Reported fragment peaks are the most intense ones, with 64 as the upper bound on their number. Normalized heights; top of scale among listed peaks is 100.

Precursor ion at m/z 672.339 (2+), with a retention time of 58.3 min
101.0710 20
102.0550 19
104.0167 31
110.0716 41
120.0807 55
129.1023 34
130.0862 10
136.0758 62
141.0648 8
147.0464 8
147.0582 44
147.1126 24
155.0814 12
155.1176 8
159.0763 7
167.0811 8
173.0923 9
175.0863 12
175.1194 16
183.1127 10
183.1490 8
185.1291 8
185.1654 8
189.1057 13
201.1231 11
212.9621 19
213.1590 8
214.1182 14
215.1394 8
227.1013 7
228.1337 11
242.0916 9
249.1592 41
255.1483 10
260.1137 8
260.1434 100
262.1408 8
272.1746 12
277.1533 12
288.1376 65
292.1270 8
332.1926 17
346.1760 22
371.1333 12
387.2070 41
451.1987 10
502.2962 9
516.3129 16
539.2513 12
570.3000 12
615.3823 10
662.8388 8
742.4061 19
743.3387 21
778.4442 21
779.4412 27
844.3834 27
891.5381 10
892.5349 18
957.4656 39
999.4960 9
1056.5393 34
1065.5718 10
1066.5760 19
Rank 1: C[Propionamide]LVLTGFGGYDK
Probability: 99%
Modified residues: propionamide on C1
Monoisotopic mass: 1342.6591 Da
Matched intensity: 49%
Backbone bonds with an ion: 7 of 11
Source protein: Synaptic vesicle membrane protein VAT-1 homolog (VAT1, F1MUP9)
Location: 59-70
Organism: Bos taurus
Precursor neutral mass: 1342.663 Da
What each peak is:
- 120.0807: immonium F
- 129.1023: y1-18
- 130.0862: y1-17
- 136.0758: immonium Y
- 141.0648: int. TG-18
- 147.0582: a1
- 147.1126: y1
- 159.0763: int. TG
- 185.1654: int. LV-28
- 213.1590: int. LV
- 215.1394: int. LT
- 260.1434: a2
- 262.1408: y2
- 288.1376: b2
- 387.2070: b3
- 539.2513: y5
- 743.3387: y7
- 844.3834: y8
- 957.4656: y9
- 1056.5393: y10
Probably co-isolated: LYC[Propionamide]IYVAIGQK, 2+, precursor 671.37. Ions: b2 277.1533, y3 332.1926, b3 451.1987, y5 516.3129, y6 615.3823, y7 778.4442, y8 891.5381, y9 1065.5718

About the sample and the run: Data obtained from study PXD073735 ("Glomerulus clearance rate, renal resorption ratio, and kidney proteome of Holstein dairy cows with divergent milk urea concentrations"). Sample source (organism): Bos taurus. Sample details: strain: German Holstein; material: kidney cortex and medulla; medium: total mixed ration, 15% crude protein. Proteins were subjected to digestion with trypsin. What were the spectra measured on? Q Exactive HF.